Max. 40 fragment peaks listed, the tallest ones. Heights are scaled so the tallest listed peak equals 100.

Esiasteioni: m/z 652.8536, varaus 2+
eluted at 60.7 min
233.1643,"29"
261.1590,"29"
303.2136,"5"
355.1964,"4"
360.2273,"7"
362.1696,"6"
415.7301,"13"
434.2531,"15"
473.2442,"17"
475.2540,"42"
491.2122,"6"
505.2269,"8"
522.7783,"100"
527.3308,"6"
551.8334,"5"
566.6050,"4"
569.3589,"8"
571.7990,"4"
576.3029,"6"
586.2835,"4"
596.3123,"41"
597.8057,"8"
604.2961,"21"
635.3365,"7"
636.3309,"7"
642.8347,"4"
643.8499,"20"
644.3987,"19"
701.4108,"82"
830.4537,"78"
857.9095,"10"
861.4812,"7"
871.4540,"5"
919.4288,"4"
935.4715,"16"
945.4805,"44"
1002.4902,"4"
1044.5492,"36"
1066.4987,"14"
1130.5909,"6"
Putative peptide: IFVDQ(+0.98)GPIMKR
ID confidence: firm
Precursor error: -2.4 ppm
Backbone bonds with an ion: 8 of 10
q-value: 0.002
Explained peaks:
303.21  y2
434.25  y3
701.41  y6
830.45  y7
415.73  y7^2
945.48  y8
473.24  y8^2
1044.55  y9
522.78  y9^2
596.31  y10^2
261.16  b2
360.23  b3
475.25  b4
604.30  b5
871.45  b8
1002.49  b9
1130.59  b10
586.28  b5-H2O
233.16  a2
576.30  a5
643.85  precursor-H2O^2
362.17  int. FVD
491.21  int. FVDQ(+0.98)

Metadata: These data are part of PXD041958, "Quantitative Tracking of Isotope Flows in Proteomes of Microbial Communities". Recorded for this sample: organism: acid mine drainage microbial community; material: biofilm; time: time point 0; setting: laboratory bioreactor, 40 °C, aerobic. Peptides were produced with trypsin as the protease. Measured on LTQ Orbitrap Velos (CID).